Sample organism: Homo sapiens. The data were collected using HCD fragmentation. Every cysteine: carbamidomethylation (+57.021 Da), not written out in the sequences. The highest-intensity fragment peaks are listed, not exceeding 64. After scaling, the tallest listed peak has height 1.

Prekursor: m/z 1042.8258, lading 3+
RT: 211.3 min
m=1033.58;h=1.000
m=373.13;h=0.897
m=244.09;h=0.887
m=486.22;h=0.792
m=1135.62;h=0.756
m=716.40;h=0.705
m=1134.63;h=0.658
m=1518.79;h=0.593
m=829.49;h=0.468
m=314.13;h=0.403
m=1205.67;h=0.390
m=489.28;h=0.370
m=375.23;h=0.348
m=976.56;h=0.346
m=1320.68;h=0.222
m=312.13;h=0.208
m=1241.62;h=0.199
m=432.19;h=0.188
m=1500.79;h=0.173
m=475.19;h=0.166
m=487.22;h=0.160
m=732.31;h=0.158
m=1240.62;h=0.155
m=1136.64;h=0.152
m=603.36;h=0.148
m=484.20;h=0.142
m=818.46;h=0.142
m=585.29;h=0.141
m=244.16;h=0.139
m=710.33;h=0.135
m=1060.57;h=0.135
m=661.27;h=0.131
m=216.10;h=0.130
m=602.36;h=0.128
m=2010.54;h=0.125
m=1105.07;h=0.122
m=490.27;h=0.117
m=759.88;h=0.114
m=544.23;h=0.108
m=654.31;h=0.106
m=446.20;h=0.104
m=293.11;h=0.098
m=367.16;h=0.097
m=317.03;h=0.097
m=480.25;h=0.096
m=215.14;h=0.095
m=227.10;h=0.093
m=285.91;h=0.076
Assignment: NEELVSMNVQGDYEPTDATGFININSLR - 99%
Precursor error: -1.8 ppm
Cleavages seen: 15 of 27
Protein's organism: Homo sapiens
Measured neutral mass: 3125.456 Da
Peaks accounted for:
- 1033.58: y9
- 373.13: b3
- 244.09: b2
- 486.22: b4
- 716.40: y6
- 1134.63: y10
- 1518.79: y14
- 829.49: y7
- 314.13: int(PTD)
- 1205.67: y11
- 489.28: y4
- 375.23: y3
- 976.56: y8
- 1320.68: y12
- 432.19: int(VSMN)
- 1500.79: y14-H2O
- 585.29: b5
- 216.10: a2
- 602.36: y5
- 654.31: b6-H2O
- 293.11: int(YE)
- 227.10: int(EP)